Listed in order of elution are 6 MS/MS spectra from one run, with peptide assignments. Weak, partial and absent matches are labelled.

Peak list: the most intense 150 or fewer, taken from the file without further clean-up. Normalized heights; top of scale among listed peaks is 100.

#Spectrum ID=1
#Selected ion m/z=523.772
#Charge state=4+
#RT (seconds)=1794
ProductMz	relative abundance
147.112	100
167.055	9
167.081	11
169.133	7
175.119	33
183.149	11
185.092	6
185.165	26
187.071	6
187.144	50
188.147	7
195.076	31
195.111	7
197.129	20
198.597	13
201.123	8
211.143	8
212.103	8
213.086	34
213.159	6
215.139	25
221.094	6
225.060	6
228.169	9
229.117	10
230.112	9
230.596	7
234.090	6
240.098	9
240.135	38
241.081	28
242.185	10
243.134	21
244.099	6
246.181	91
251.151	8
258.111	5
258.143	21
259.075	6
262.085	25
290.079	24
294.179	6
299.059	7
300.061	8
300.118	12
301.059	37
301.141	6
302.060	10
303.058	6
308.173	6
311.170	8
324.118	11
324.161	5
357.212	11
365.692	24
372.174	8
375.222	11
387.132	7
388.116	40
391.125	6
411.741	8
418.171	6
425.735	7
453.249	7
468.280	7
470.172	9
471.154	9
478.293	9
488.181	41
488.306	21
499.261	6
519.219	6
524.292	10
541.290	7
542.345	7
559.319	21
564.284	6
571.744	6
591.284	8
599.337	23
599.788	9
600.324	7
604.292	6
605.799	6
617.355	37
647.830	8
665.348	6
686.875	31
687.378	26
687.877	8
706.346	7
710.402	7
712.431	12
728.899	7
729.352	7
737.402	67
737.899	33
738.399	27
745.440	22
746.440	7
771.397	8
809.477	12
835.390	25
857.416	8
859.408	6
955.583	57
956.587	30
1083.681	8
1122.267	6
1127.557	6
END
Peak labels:
ion	m/z
y1	147.112
y2	246.181
y3	375.222
y4	488.306
y5	617.355
y6	745.440
y8	955.583
y8²⁺	478.293
y9	1083.681
y9²⁺	542.345
y11²⁺	686.875
y12²⁺	737.402
b2	258.111
y2-H2O	228.169
y3-H2O	357.212
y5-H2O	599.337
y5-NH3	600.324
y12-NH3²⁺	728.899
b2-H2O	240.098
b2-NH3	241.081
b3-H2O	387.132
b3-NH3	388.116
b4-H2O	488.181
b12-H2O²⁺	729.352
a2	230.112
int(PI-CO)	183.149
int(TL-CO)	187.144
int(TL-H2O)	197.129
int(EV-CO)	201.123
int(PI)	211.143
int(TL)	215.139
int(EV)	229.117
int(TC(+57.02)-CO)	234.090
int(EK-H2O)	240.135
int(IK)	242.185
int(EL)	243.134
int(EK)	258.143
int(TC(+57.02))	262.085
int(C(+57.02)E)	290.079
int(ELE)	372.174
int(TC(+57.02)E)	391.125
int(EKPI)	468.280
int(TC(+57.02)EK)	519.219
int(PIKELE)	710.402
int(TL-CO) iso1	188.147
y11²⁺ iso1	687.378
y11²⁺ iso2	687.877
y12²⁺ iso1	737.899
y12²⁺ iso2	738.399
y6 iso1	746.440
y8 iso1	956.587
ID: QEM(+15.99)TLTC(+57.02)EKPIKELEVK
Reliability: confident, 99%
Protein: Multimerin-1 (MMRN1, Q13201); Protein positions: 468-484; Organism: Homo sapiens; Observed mass: 2091.059 Da

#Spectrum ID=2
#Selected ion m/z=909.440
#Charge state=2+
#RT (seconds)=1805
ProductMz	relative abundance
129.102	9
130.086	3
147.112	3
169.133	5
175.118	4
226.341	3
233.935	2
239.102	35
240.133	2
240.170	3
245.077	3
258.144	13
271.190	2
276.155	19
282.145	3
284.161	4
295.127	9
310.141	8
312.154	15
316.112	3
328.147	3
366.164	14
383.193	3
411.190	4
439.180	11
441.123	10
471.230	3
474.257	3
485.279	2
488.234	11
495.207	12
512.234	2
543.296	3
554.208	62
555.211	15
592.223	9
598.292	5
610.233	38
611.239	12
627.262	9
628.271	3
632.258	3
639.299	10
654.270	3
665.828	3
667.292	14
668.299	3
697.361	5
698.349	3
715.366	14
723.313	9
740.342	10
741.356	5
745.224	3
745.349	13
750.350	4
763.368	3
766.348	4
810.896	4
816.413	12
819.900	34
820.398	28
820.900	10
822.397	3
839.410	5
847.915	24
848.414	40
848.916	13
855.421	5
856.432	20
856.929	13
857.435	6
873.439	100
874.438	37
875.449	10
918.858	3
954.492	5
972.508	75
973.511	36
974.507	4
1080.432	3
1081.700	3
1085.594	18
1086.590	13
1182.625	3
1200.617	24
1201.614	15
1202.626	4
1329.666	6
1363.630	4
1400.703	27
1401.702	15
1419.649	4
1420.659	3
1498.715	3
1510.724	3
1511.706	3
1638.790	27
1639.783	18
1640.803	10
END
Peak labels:
ion	m/z
y1	147.112
y2	276.155
y4	488.234
y6	715.366
y7	816.413
y8	873.439
y9	972.508
y10	1085.594
y10²⁺	543.296
y11	1200.617
y12	1329.666
y13	1400.703
b12²⁺	665.828
y1-H2O	129.102
y1-NH3	130.086
y2-H2O	258.144
y6-H2O	697.361
y6-NH3	698.349
y8-H2O	855.421
y9-H2O	954.492
y11-H2O	1182.625
y14-NH3	1498.715
int(ED)	245.077
int(DAE)	316.112
y8 iso1	874.438
y8 iso2	875.449
y9 iso1	973.511
y9 iso2	974.507
y10 iso1	1086.590
y11 iso1	1201.614
y11 iso2	1202.626
y13 iso1	1401.702
ID: (+42.01)-M(+15.99)LDAEDIVGTARPDEK
Reliability: probable, 90%
Protein: Alpha-actinin-1 (ACTN1, P12814); Protein positions: 221-236; Organism: Homo sapiens; Observed mass: 1816.865 Da

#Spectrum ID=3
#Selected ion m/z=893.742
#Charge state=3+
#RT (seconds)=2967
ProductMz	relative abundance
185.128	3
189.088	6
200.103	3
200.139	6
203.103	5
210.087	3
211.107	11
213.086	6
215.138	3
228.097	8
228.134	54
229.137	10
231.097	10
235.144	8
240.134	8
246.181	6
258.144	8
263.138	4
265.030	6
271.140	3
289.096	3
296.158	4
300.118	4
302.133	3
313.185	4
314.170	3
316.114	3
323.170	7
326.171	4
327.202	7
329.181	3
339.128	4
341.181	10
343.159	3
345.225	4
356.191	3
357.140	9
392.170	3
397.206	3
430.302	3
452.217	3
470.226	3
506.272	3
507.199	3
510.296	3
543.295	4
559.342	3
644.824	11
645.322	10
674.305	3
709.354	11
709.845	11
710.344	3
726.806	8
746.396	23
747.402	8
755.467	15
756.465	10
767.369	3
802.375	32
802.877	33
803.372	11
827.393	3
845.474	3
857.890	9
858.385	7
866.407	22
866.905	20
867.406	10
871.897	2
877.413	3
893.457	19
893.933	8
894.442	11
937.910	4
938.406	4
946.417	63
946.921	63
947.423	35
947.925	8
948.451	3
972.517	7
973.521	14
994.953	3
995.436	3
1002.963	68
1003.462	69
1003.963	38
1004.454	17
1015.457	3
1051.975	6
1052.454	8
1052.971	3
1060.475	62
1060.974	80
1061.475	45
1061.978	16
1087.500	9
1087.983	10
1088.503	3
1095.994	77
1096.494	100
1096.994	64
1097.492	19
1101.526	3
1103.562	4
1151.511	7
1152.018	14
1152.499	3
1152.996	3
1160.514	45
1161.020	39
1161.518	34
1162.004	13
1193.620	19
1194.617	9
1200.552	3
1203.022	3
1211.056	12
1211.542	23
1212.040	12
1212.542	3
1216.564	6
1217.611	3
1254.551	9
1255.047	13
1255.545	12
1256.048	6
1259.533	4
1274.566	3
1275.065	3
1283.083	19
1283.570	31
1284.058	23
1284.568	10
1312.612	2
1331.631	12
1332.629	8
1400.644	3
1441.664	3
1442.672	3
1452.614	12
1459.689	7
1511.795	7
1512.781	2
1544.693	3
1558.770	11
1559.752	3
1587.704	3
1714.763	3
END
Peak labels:
ion	m/z
y3	345.225
y6	746.396
y10	1217.611
y11²⁺	644.824
y12²⁺	709.354
y14²⁺	802.375
y15²⁺	866.407
y16²⁺	946.417
y17²⁺	1002.963
y18²⁺	1060.475
y19²⁺	1095.994
y20²⁺	1160.514
y21²⁺	1211.056
y22²⁺	1254.551
y23²⁺	1283.083
b3	258.144
b7	674.305
y12-NH3	1400.644
y15-NH3	1714.763
y15-NH3²⁺	857.890
y16-NH3²⁺	937.910
y18-NH3²⁺	1051.975
y20-H2O²⁺	1151.511
y20-NH3²⁺	1152.018
y23-NH3²⁺	1274.566
b3-H2O	240.134
b4-H2O	341.181
b5-H2O	470.226
int(ST)	189.088
int(TE-CO)	203.103
int(TE-H2O)	213.086
int(TE)	231.097
int(C(+57.02)Q)	289.096
int(TEA)	302.133
int(EAD)	316.114
y11²⁺ iso1	645.322
y6 iso1	747.402
y14²⁺ iso1	802.877
y14²⁺ iso2	803.372
y15-NH3²⁺ iso1	858.385
y15²⁺ iso1	866.905
y15²⁺ iso2	867.406
y16-NH3²⁺ iso1	938.406
y16²⁺ iso1	946.921
y16²⁺ iso2	947.423
y16²⁺ iso3	947.925
y17²⁺ iso1	1003.462
y17²⁺ iso2	1003.963
y18²⁺ iso1	1060.974
y18²⁺ iso2	1061.475
y18²⁺ iso3	1061.978
y19²⁺ iso1	1096.494
y19²⁺ iso2	1096.994
y19²⁺ iso3	1097.492
y20²⁺ iso1	1161.020
y20²⁺ iso2	1161.518
y22²⁺ iso1	1255.047
y22²⁺ iso2	1255.545
y22²⁺ iso3	1256.048
y23-NH3²⁺ iso1	1275.065
ID: LGSTEADLC(+57.02)QGEEAAREDC(+57.02)LQGIR as its M+1 isotope
Reliability: probable, 90%
Protein: Tetraspanin-32 (TSPAN32, Q96QS1); Protein positions: 165-188; Organism: Homo sapiens; Observed mass: 2678.204 Da (M+1 peak)

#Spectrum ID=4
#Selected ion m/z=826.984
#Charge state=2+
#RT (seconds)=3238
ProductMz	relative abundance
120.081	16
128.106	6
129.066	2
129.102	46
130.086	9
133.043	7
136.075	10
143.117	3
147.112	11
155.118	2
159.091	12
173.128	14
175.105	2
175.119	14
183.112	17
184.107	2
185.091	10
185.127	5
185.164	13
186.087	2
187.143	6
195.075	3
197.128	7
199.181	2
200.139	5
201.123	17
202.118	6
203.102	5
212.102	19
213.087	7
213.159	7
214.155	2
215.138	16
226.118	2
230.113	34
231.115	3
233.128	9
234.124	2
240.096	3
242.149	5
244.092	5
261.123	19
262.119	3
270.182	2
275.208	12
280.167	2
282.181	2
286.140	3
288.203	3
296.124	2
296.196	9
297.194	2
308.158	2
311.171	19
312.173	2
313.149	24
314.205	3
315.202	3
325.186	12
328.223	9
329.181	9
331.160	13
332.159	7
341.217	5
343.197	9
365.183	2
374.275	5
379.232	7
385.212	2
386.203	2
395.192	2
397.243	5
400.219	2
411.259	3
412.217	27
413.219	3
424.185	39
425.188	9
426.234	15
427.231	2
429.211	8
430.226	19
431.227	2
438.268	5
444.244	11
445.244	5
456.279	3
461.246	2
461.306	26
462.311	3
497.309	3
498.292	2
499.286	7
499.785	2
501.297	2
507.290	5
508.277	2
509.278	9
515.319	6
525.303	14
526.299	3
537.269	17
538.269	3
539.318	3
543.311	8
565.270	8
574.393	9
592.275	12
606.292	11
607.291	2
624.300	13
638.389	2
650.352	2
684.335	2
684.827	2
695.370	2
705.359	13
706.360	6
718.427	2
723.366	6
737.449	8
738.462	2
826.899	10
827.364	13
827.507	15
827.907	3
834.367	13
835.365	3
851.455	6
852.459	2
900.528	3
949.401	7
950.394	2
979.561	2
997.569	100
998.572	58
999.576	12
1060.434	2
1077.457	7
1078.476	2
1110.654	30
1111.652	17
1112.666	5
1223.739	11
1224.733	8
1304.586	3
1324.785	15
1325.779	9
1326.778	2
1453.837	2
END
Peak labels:
ion	m/z
y1	147.112
y2	275.208
y3	374.275
y4	461.306
y5	574.393
y6	737.449
y8	997.569
y8²⁺	499.286
y9	1110.654
y10	1223.739
y11	1324.785
b2	201.123
b3	329.181
b4	430.226
b5	543.311
y1-H2O	129.102
y1-NH3	130.086
y8-H2O	979.561
b2-H2O	183.112
b3-H2O	311.171
b4-H2O	412.217
b5-H2O	525.303
b6-H2O	638.389
a2	173.128
a5	515.319
int(SVK-H2O)	297.194
int(TQT-H2O)	313.149
int(SVK)	315.202
int(QTL-H2O)	325.186
int(TLI)	328.223
int(TQT)	331.160
int(QTL)	343.197
int(PYY)	424.185
int(TQTL)	444.244
int(QTLI)	456.279
int(IPYY)	537.269
int(PYYIS)	624.300
int(PYYISV)	723.366
Imm-Y	136.075
b3-H2O iso1	312.173
b4-H2O iso1	413.219
int(PYY) iso1	425.188
b4 iso1	431.227
int(TQTL) iso1	445.244
y4 iso1	462.311
y8²⁺ iso1	499.785
int(IPYY) iso1	538.269
y8 iso1	998.572
y8 iso2	999.576
y9 iso1	1111.652
y10 iso1	1224.733
y11 iso1	1325.779
y11 iso2	1326.778
ID: VTQTLIPYYISVKK
Reliability: confident, 99%
Protein: Multimerin-1 (MMRN1, Q13201); Protein positions: 869-882; Organism: Homo sapiens; Observed mass: 1651.953 Da

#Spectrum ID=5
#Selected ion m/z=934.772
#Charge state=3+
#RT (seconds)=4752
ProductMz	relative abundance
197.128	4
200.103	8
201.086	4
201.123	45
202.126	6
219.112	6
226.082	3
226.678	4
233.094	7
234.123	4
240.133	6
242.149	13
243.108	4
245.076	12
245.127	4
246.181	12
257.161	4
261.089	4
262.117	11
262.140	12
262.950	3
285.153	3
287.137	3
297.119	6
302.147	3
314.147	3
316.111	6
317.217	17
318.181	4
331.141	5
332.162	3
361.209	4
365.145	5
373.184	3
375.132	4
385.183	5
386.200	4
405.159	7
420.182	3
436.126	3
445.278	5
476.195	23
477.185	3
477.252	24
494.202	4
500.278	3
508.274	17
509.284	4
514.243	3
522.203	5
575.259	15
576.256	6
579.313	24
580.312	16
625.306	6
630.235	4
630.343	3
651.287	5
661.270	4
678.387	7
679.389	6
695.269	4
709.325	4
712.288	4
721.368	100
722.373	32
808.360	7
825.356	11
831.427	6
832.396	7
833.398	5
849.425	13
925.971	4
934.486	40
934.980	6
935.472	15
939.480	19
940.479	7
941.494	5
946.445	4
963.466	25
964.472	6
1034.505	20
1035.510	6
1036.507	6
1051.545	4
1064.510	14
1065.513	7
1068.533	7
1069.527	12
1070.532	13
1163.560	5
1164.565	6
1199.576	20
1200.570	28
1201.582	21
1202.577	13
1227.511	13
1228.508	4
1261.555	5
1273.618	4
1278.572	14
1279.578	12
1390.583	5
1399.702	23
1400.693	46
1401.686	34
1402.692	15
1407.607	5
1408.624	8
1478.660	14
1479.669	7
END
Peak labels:
ion	m/z
y2	246.181
y3	317.217
y4	477.252
y6	721.368
y7	849.425
y8	963.466
y9	1034.505
y10	1163.560
y11	1278.572
y12	1407.607
y13	1478.660
y7-NH3	832.396
y8-NH3	946.445
y11-NH3	1261.555
y12-NH3	1390.583
b7-NH3	808.360
b10-H2O	1064.510
int(ANQ)	314.147
int(AED)	316.111
int(C(+57.02)AV)	331.141
int(NSY)	365.145
int(QPF)	373.184
int(GSLQ)	386.200
int(PFC(+57.02))	405.159
int(PFC(+57.02)A)	476.195
int(PFC(+57.02)AV)	575.259
y6 iso1	722.373
y7-NH3 iso1	833.398
y8 iso1	964.472
y9 iso1	1035.510
y9 iso2	1036.507
b10-H2O iso1	1065.513
y10 iso1	1164.565
y11 iso1	1279.578
y13 iso1	1479.669
ID: IAFNSYELGSLQAEDEANQPFC(+57.02)AVK as its M+1 isotope
Reliability: probable, 85%
Protein: Protein kinase C delta type (PRKCD, Q05655); Protein positions: 7-31; Organism: Homo sapiens; Observed mass: 2801.294 Da (M+1 peak)

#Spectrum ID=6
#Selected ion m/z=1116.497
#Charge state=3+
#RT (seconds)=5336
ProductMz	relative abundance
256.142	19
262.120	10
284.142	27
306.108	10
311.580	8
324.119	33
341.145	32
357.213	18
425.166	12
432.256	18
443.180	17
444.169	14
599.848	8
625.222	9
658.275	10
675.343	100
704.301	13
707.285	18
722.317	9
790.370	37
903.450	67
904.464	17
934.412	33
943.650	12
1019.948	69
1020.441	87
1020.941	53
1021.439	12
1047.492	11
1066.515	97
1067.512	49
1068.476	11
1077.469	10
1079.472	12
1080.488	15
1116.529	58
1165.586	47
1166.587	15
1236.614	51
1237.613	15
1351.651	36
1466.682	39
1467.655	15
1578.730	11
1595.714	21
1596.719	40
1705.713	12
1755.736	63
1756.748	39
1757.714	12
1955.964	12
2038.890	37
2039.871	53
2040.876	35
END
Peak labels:
ion	m/z
y3	432.256
y5	675.343
y6	790.370
y7	903.450
y8	1066.515
y9	1165.586
y10	1236.614
y11	1351.651
y12	1466.682
y13	1595.714
y14	1755.736
y16	2038.890
y16²⁺	1019.948
b3	341.145
b6	658.275
b8	934.412
b9	1047.492
b3-NH3	324.119
b4-NH3	425.166
int(FN)	262.120
int(PETD)	443.180
int(PWC(+57.02))	444.169
int(PETDTY)	707.285
y16²⁺ iso1	1020.441
y16²⁺ iso2	1020.941
y16²⁺ iso3	1021.439
y8 iso1	1067.512
y9 iso1	1166.587
y10 iso1	1237.613
y13 iso1	1596.719
y14 iso1	1756.748
ID: NPETDTYILFNPWC(+57.02)EDDAVYLDNEKER as its M+1 isotope
Reliability: likely, 75%
Other candidates: NPETDTYILFN(+0.98)PWC(+57.02)EDDAVYLDNEKER (unlikely, 10%)
The extra dalton could be deamidation or an isotope peak.
Protein: Coagulation factor XIII A chain (F13A1, P00488); Protein positions: 176-202; Organism: Homo sapiens; Observed mass: 3346.469 Da (M+1 peak)

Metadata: Organism(s): Homo sapiens. The protease here was trypsin. How were the ions fragmented? By HCD.